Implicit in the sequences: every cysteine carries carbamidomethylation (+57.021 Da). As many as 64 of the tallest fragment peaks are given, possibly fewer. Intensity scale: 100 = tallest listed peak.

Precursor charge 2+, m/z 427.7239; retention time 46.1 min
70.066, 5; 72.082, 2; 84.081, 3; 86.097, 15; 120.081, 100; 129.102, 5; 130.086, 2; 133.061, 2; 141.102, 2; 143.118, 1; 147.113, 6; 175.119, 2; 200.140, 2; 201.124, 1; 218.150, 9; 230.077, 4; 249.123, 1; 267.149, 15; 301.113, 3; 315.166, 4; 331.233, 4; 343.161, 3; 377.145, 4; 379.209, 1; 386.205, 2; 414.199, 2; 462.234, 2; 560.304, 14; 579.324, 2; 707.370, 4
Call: FFGGDIAK - 99%
Modifications: none
Chemical formula: C41H59N9O11
Theoretical neutral mass: 853.4334 Da
Mass error: -0.2 ppm
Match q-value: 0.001
From protein: Glucosamine-6-phosphate isomerase (DPMN_115620, A0A9D4QTI7)
Measured neutral mass: 853.433 Da
Order not shown by the fragments: G3-D5
Peak assignments:
* 84.08 = imm K-NH3
* 86.10 = imm L/I
* 120.08 = imm F
* 129.10 = y1-H2O
* 130.09 = y1-NH3
* 147.11 = y1
* 200.14 = y2-H2O
* 201.12 = y2-NH3
* 218.15 = y2
* 230.08 = int. GGD
* 267.15 = a2
* 331.23 = y3
* 343.16 = int. GGDI
* 377.15 = int. FGGD
* 560.30 = y6
* 707.37 = y7

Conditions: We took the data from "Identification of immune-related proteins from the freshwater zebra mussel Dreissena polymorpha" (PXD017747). Sample: Dreissena polymorpha. Cleaved with trypsin. Measurements were performed with Q Exactive HF as the instrument.